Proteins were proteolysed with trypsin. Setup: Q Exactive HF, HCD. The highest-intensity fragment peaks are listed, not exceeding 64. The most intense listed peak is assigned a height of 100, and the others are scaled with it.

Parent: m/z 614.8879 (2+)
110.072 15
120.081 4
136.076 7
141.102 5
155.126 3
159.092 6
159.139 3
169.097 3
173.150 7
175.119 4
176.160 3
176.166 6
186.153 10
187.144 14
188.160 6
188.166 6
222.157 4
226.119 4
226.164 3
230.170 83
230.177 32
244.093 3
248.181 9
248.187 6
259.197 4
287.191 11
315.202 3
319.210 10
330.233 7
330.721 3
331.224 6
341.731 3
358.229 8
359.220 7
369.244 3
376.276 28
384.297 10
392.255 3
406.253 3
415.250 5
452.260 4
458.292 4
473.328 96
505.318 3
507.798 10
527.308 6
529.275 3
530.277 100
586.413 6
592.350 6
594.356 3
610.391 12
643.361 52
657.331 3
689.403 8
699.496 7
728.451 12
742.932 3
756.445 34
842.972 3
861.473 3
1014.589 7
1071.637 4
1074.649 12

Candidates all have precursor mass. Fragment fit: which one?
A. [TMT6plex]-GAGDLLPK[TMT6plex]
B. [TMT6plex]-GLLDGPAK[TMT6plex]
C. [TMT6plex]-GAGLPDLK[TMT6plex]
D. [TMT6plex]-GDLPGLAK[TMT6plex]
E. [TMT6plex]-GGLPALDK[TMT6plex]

(A)
The number of matched b and y ions is 10 for A, 3 for B, 4 for C, 2 for D and 2 for E.

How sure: very high
Peak labels: b4 530.277, y2 473.328, cleaved tag 230.170, b5 643.361, b6 756.445, y1 376.276, a6 728.451, b1 287.191, b2 358.229, y4 699.496, a2 330.233, y3 586.413, b3 415.250, a1 259.197, internal AGD 244.093